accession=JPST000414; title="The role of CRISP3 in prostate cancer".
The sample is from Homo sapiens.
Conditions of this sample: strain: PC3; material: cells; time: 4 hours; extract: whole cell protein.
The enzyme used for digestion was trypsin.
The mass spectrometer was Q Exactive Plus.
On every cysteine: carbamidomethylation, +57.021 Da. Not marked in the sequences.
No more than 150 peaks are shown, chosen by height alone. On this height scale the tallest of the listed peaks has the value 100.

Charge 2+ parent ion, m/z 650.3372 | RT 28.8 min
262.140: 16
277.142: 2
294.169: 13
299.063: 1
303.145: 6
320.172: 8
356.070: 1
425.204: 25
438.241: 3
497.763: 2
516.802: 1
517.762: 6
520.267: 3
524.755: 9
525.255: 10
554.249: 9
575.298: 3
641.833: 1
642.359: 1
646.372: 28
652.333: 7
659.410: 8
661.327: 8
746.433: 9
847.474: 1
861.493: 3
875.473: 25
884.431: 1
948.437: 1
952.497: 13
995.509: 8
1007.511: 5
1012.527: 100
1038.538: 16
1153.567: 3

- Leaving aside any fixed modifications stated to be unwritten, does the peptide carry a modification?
  No, nothing to report.

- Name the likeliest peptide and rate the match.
  HRPELIEYDK
Conf.: confident, 99%

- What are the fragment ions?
  262.140 y2
425.204 y3
554.249 y4
294.169 b2
520.267 b4
746.433 b6
875.473 b7
438.241 b7^2
1038.538 b8
1153.567 b9
277.142 b2-NH3
641.833 precursor-NH3^2

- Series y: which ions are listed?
  y2, y3 and y4.

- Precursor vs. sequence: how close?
  Since the calculated m/z is 650.3382, the error works out to -1.6 ppm.